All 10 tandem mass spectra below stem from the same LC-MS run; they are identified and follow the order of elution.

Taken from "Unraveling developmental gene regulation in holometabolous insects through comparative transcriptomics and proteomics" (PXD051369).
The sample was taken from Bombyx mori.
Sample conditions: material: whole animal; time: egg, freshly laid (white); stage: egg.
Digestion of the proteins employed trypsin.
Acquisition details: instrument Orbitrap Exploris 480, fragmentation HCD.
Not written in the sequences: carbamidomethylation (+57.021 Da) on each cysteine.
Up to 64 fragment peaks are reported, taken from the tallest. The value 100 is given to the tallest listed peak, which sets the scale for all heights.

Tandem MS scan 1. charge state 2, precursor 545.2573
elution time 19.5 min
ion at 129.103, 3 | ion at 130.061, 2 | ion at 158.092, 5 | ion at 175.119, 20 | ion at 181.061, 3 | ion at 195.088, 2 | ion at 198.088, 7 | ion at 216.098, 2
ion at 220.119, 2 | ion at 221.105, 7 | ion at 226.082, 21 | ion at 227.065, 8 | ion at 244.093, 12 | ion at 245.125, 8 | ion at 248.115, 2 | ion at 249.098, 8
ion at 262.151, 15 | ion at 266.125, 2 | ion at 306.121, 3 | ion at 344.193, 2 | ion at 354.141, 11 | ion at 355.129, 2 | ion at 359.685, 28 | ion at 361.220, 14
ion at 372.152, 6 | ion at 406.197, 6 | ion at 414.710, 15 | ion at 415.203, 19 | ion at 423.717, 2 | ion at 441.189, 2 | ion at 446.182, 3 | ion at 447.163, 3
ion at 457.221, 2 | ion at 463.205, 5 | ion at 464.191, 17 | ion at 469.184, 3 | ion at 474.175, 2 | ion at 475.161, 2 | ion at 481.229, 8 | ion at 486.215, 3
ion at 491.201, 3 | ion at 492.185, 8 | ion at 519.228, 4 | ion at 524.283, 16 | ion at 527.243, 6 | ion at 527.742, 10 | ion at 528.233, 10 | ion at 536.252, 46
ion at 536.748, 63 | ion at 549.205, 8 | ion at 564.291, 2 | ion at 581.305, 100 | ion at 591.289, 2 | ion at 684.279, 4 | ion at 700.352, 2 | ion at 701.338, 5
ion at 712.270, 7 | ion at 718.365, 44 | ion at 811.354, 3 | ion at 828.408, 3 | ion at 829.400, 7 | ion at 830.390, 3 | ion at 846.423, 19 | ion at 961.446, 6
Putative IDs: {"QDQHGYVSR": "almost certain"}
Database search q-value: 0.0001
Protein's organism: Bombyx mori
Precursor neutral mass: 1088.500 Da
Matched peaks:
175.119 → y1 +R
262.151 → y2 +S
361.220 → y3 +V
524.283 → y4 +Y
581.305 → y5 +G
718.365 → y6 +H
359.685 → y6²⁺
846.423 → y7 +Q
423.717 → y7²⁺
961.446 → y8 +D
481.229 → y8²⁺
244.093 → b2 +QD
372.152 → b3 +Q
158.092 → y1-NH3
245.125 → y2-NH3
344.193 → y3-NH3
700.352 → y6-H2O
701.338 → y6-NH3
828.408 → y7-H2O
829.400 → y7-NH3
414.710 → y7-H2O²⁺
415.203 → y7-NH3²⁺
226.082 → b2-H2O
227.065 → b2-NH3
354.141 → b3-H2O
355.129 → b3-NH3
491.201 → b4-H2O
492.185 → b4-NH3
549.205 → b5-NH3
712.270 → b6-NH3
216.098 → a2
536.252 → precursor-H2O²⁺
536.748 → precursor-NH3²⁺
195.088 → HG internal
266.125 → QH internal
457.221 → HGYV internal

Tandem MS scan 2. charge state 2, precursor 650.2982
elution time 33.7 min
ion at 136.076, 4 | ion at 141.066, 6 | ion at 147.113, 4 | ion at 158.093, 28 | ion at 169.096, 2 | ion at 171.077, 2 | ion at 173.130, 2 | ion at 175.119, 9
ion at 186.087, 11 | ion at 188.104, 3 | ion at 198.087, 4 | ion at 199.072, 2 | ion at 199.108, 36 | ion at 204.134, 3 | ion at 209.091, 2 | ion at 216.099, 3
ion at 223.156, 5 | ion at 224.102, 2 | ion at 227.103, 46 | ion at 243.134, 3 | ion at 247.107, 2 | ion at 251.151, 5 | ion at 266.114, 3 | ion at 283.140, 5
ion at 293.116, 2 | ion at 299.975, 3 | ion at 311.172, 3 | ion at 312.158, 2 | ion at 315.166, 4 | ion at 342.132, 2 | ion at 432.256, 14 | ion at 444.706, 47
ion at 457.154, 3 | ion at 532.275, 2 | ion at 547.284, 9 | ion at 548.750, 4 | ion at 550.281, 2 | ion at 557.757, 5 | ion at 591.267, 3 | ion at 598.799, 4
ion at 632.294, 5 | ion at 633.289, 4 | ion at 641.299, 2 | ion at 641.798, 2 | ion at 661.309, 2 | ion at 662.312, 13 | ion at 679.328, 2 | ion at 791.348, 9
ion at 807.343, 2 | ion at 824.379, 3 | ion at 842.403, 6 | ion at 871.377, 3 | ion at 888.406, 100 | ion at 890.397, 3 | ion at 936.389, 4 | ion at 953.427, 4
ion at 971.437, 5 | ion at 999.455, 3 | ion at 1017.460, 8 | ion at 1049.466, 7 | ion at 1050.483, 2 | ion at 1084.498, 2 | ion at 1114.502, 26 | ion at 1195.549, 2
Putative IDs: {"NAPEPEDDSAVR": "highly likely"}
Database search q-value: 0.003
Protein's organism: Bombyx mori
Precursor neutral mass: 1298.582 Da
Matched peaks:
175.119 → y1 +R
432.256 → y4 +SAV
547.284 → y5 +D
662.312 → y6 +D
791.348 → y7 +E
888.406 → y8 +P
444.706 → y8²⁺
1114.502 → y10 +PE
557.757 → y10²⁺
186.087 → b2 +NA
283.140 → b3 +P
871.377 → y8-NH3
548.750 → y10-H2O²⁺
266.114 → b3-NH3
158.093 → a2
169.096 → AP internal
199.108 → PE-CO internal
209.091 → PE-H2O internal
227.103 → PE internal
342.132 → PED internal
457.154 → PEDD internal

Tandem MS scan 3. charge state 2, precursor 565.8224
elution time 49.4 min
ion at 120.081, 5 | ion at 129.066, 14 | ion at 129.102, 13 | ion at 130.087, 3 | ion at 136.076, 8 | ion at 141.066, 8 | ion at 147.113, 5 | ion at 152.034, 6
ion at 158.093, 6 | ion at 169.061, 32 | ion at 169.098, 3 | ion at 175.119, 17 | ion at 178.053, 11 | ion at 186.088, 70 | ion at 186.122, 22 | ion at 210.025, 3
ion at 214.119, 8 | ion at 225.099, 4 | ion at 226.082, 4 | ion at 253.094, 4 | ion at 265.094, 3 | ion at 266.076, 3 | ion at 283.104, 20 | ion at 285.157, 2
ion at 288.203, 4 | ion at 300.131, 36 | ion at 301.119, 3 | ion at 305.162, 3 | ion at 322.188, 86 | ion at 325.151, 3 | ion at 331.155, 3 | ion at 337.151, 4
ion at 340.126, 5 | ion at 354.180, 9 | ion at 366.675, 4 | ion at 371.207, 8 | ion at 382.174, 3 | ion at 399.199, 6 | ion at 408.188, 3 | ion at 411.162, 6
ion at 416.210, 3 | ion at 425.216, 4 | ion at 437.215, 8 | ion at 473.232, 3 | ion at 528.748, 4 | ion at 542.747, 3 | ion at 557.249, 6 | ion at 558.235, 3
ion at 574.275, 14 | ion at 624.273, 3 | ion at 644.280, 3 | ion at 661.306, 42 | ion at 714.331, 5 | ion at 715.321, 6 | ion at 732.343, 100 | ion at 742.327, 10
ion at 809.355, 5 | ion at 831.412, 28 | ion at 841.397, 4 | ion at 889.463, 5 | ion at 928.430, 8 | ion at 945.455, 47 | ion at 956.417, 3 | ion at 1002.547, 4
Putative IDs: {"KLNEELGSLK": "highly likely"}
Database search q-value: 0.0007
Precursor neutral mass: 1129.630 Da
Matched peaks:
147.113 → y1 +K
889.463 → y8
1002.547 → y9 +L
129.102 → y1-H2O
130.087 → y1-NH3

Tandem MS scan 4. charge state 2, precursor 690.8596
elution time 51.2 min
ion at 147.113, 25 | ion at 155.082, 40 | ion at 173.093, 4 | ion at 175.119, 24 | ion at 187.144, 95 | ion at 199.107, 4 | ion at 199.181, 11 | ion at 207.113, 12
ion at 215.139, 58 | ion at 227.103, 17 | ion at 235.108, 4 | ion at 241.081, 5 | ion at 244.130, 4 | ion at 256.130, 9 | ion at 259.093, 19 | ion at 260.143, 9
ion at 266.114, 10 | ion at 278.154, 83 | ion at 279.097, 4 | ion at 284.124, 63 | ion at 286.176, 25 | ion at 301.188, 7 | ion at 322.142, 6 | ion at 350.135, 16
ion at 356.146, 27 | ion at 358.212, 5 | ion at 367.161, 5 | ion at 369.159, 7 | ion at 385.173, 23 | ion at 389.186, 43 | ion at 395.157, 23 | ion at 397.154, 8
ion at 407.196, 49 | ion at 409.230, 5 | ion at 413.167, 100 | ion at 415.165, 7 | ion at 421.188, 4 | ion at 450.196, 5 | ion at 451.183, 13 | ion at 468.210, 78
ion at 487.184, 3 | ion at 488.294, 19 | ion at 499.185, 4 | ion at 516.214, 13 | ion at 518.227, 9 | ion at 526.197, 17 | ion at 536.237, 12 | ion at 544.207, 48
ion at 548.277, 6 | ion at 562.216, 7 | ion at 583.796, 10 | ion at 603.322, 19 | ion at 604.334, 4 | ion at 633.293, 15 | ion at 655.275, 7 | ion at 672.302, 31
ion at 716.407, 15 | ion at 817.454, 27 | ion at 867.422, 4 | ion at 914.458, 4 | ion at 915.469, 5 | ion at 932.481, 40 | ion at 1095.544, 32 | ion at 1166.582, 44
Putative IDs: {"TLAYDTLDANKR": "almost certain"}
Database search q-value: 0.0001
Precursor neutral mass: 1379.705 Da
Matched peaks:
175.119 → y1 +R
488.294 → y4 +ANK
603.322 → y5 +D
716.407 → y6 +L
817.454 → y7 +T
409.230 → y7²⁺
932.481 → y8 +D
1095.544 → y9 +Y
548.277 → y9²⁺
1166.582 → y10 +A
583.796 → y10²⁺
215.139 → b2 +TL
286.176 → b3 +A
187.144 → a2
350.135 → AYD internal
451.183 → AYDT internal

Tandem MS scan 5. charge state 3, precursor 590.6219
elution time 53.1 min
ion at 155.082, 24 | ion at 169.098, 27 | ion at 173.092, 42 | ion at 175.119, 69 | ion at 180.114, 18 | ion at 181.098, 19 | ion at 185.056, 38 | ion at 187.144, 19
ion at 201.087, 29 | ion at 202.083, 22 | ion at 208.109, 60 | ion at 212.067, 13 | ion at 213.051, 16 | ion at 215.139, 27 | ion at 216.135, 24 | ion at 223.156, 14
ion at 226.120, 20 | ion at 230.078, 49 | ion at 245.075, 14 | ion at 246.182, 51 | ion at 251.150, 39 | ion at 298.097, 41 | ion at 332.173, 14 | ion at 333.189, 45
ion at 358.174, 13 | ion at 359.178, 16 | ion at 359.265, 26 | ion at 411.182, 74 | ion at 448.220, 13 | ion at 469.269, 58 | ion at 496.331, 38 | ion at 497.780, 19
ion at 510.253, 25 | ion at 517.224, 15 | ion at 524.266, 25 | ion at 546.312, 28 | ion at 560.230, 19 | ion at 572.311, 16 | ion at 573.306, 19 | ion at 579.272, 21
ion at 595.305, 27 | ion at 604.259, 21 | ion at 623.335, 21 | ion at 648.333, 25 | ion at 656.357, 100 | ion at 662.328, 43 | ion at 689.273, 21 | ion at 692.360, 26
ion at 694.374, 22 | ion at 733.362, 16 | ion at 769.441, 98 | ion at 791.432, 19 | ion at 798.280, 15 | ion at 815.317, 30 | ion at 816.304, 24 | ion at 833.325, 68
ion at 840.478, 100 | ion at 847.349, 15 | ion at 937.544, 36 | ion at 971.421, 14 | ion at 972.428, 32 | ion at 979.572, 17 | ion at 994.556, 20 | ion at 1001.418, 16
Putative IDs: {"DNSKDESGPALCHLVK": "almost certain"}
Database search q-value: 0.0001
Protein's organism: Bombyx mori
Precursor neutral mass: 1768.844 Da
Matched peaks:
246.182 → y2 +VK
359.265 → y3 +L
496.331 → y4 +H
656.357 → y5 +C
769.441 → y6 +L
840.478 → y7 +A
469.269 → y8²⁺ +P
994.556 → y9 +G
497.780 → y9²⁺
230.078 → b2 +DN
560.230 → b5 +SKD
689.273 → b6 +E
833.325 → b8 +SG
1001.418 → b10 +PA
212.067 → b2-H2O
213.051 → b2-NH3
815.317 → b8-H2O
816.304 → b8-NH3
202.083 → a2
155.082 → GP internal
169.098 → PA internal
216.135 → SK internal
223.156 → HL-CO internal
226.120 → GPA internal
251.150 → HL internal
298.097 → CH internal
411.182 → LCH internal
510.253 → CHLV internal
524.266 → LCHL internal
579.272 → PALCH internal
692.360 → PALCHL internal

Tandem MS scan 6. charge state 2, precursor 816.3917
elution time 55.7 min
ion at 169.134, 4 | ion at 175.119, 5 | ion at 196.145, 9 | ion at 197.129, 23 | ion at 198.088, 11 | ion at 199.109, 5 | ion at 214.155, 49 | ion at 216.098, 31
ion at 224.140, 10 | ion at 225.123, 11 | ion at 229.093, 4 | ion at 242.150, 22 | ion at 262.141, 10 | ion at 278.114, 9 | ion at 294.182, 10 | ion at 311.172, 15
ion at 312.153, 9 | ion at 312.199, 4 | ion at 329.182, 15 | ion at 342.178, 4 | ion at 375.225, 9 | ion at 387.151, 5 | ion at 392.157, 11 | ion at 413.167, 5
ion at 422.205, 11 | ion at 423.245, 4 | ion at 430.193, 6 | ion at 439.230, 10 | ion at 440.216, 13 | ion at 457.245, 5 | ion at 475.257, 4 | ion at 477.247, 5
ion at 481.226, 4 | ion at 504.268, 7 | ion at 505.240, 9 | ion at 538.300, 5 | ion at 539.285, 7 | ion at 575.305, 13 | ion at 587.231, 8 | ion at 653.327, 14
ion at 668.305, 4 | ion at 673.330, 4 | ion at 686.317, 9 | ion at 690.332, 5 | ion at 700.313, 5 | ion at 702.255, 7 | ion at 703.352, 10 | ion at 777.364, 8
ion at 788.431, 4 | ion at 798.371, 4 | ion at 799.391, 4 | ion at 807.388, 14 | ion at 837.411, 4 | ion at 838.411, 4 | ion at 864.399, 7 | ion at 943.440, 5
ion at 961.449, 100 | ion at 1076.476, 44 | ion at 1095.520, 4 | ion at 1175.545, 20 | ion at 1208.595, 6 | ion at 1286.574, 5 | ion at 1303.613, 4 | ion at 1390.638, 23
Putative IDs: {"QLSQVDPSSDAELDK": "almost certain"}
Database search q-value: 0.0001
Protein's organism: Bombyx mori
Precursor neutral mass: 1630.769 Da
Matched peaks:
262.141 → y2 +DK
375.225 → y3 +L
504.268 → y4 +E
575.305 → y5 +A
690.332 → y6 +D
777.364 → y7 +S
864.399 → y8 +S
961.449 → y9 +P
481.226 → y9²⁺
1076.476 → y10 +D
1175.545 → y11 +V
1303.613 → y12 +Q
1390.638 → y13 +S
242.150 → b2 +QL
329.182 → b3 +S
457.245 → b4 +Q
943.440 → y9-H2O
1286.574 → y12-NH3
224.140 → b2-H2O
225.123 → b2-NH3
311.172 → b3-H2O
312.153 → b3-NH3
439.230 → b4-H2O
440.216 → b4-NH3
538.300 → b5-H2O
539.285 → b5-NH3
653.327 → b6-H2O
837.411 → b8-H2O
214.155 → a2
807.388 → precursor-H2O²⁺
198.088 → SQ-H2O internal
216.098 → SQ internal
387.151 → DPSS internal
430.193 → SQVD internal
587.231 → PSSDAE internal
838.411 → b8-H2O 13C

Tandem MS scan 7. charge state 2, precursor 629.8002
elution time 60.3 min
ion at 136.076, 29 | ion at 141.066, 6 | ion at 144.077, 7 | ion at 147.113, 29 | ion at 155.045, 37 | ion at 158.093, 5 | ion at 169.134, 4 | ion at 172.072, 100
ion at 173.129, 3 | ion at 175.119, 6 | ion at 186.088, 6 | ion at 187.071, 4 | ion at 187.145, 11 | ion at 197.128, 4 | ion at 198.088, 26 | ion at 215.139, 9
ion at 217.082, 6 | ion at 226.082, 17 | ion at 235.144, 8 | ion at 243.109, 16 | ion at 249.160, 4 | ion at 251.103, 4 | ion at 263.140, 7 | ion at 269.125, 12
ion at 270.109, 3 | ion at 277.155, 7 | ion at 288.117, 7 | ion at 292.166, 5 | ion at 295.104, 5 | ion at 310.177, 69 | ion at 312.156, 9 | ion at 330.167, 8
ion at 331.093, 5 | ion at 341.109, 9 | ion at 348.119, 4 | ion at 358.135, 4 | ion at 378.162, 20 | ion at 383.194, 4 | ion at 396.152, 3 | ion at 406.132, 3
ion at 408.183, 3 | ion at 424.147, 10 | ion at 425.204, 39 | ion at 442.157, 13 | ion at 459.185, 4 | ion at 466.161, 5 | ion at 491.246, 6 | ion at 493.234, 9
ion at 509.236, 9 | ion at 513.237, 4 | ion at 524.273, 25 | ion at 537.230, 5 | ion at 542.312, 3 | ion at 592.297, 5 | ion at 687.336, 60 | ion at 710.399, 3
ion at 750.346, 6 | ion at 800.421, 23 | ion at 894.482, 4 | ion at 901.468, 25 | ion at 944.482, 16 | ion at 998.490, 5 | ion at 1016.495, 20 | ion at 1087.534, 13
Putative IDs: {"GNADTIYVDYK": "almost certain"}
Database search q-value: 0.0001
Precursor neutral mass: 1257.586 Da
Matched peaks:
147.113 → y1 +K
310.177 → y2 +Y
425.204 → y3 +D
524.273 → y4 +V
687.336 → y5 +Y
800.421 → y6 +I
901.468 → y7 +T
1016.495 → y8 +D
1087.534 → y9 +A
172.072 → b2 +GN
243.109 → b3 +A
358.135 → b4 +D
459.185 → b5 +T
292.166 → y2-H2O
998.490 → y8-H2O
155.045 → b2-NH3
226.082 → b3-NH3
341.109 → b4-NH3
442.157 → b5-NH3
144.077 → a2
158.093 → NA-CO internal
186.088 → NA internal
187.071 → AD internal
187.145 → TI-CO internal
197.128 → TI-H2O internal
215.139 → TI internal
217.082 → DT internal
235.144 → YV-CO internal
249.160 → IY-CO internal
263.140 → YV internal
277.155 → IY internal
312.156 → DTI-H2O internal
330.167 → DTI internal
136.076 → imm. Y

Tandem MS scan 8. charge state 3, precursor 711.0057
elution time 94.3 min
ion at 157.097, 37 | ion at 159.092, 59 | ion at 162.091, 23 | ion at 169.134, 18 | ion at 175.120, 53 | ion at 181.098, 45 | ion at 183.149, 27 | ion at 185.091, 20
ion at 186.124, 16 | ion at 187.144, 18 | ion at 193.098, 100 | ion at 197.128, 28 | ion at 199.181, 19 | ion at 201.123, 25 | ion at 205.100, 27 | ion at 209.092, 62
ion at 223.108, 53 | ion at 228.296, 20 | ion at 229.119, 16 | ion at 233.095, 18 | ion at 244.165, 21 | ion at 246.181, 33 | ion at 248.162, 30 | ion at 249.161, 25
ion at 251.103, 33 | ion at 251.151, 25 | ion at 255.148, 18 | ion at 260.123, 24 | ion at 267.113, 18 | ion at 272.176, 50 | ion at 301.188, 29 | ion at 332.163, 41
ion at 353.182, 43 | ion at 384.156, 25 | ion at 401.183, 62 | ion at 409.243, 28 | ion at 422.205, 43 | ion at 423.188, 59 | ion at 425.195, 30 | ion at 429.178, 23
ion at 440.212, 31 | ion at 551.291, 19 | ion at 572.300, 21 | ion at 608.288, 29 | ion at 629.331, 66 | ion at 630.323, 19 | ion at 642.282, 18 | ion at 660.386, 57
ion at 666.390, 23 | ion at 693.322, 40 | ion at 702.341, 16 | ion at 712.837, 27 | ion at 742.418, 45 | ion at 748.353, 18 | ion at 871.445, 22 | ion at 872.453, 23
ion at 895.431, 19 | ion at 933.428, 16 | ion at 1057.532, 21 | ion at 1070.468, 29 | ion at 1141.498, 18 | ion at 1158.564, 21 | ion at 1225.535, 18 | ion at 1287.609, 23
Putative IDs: {"EPGYFLHEDATELGYYVK": "almost certain"}
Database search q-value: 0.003
Precursor neutral mass: 2129.995 Da
Matched peaks:
246.181 → y2 +VK
409.243 → y3 +Y
572.300 → y4 +Y
629.331 → y5 +G
742.418 → y6 +L
871.445 → y7 +E
1158.564 → y10 +DAT
1287.609 → y11 +E
712.837 → y12²⁺ +H
209.092 → b2-H2O
429.178 → b4-H2O
1070.468 → b9-H2O
1141.498 → b10-H2O
384.156 → GYY internal
872.453 → y7 13C

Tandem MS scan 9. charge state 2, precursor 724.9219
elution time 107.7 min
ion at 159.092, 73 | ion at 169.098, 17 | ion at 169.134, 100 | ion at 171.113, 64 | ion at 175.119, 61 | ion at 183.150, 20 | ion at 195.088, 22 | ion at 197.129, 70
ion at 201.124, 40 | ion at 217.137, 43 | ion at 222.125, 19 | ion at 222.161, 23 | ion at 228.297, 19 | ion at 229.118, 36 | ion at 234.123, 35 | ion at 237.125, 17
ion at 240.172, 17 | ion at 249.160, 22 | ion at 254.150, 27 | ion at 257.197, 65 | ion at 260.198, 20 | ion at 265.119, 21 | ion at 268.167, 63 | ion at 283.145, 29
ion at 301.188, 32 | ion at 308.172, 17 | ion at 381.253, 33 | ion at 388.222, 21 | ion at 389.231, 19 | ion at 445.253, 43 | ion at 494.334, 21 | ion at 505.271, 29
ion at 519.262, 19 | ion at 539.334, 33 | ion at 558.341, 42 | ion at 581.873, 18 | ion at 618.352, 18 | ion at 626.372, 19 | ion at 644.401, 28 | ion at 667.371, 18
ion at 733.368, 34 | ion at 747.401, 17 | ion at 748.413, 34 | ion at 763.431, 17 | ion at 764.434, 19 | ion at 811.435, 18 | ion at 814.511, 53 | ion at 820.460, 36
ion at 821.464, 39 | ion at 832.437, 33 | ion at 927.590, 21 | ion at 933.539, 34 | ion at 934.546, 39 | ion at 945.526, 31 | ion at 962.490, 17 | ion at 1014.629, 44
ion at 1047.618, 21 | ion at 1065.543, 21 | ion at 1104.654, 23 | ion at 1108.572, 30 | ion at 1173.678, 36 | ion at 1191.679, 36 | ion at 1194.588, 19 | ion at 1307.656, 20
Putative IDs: {"IGTYSLGIAALELK": "highly likely"}
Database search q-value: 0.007
Protein's organism: Bombyx mori
Precursor neutral mass: 1447.829 Da
Matched peaks:
260.198 → y2 +LK
644.401 → y6
814.511 → y8 +GI
927.590 → y9 +L
1014.629 → y10 +S
171.113 → b2 +IG
254.150 → b3-H2O
Probable co-eluting peptide: EVLYLVWESGVR (2+, m/z 725.39): y1 175.119, b2 229.118, b4 505.271, b5 618.352, y6 733.368, y7 832.437

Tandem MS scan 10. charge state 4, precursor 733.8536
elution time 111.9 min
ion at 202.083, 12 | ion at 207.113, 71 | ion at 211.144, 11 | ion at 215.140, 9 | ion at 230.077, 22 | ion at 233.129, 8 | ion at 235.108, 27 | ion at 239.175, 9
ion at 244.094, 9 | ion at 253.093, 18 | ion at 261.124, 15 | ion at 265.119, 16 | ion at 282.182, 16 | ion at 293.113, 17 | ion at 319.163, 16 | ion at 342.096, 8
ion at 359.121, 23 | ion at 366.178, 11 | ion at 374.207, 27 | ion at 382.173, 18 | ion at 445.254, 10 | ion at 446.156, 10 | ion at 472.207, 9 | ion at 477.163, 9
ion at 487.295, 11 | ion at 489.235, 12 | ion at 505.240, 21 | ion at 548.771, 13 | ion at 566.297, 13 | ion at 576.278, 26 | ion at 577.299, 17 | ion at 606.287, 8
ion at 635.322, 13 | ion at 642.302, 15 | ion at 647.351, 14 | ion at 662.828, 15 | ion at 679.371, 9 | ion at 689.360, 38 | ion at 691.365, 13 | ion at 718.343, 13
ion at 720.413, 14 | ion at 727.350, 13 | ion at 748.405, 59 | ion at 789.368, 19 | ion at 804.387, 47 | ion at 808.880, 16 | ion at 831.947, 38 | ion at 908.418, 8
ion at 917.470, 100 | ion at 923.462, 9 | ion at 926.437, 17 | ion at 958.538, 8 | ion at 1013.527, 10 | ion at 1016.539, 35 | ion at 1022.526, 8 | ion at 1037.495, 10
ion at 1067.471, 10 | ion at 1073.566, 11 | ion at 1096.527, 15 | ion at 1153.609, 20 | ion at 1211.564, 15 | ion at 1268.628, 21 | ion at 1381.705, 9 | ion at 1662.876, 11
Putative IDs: {"LPYIFGGPLDNEYEIDGLHFHWGDK": "almost certain"}
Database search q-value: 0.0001
Protein's organism: Bombyx mori
Precursor neutral mass: 2931.385 Da
Matched peaks:
319.163 → y3 +GDK
505.240 → y4 +W
642.302 → y5 +H
789.368 → y6 +F
926.437 → y7 +H
1096.527 → y9 +GL
548.771 → y9²⁺
366.178 → y9³⁺
1211.564 → y10 +D
606.287 → y10²⁺
662.828 → y11²⁺ +I
727.350 → y12²⁺ +E
808.880 → y13²⁺ +Y
211.144 → b2 +LP
374.207 → b3 +Y
487.295 → b4 +I
748.405 → b7 +FGG
958.538 → b9 +PL
1073.566 → b10 +D
908.418 → y7-H2O
718.343 → y12-H2O²⁺
720.413 → a7
359.121 → DNE internal
472.207 → LDNE internal
635.322 → PYIFGG internal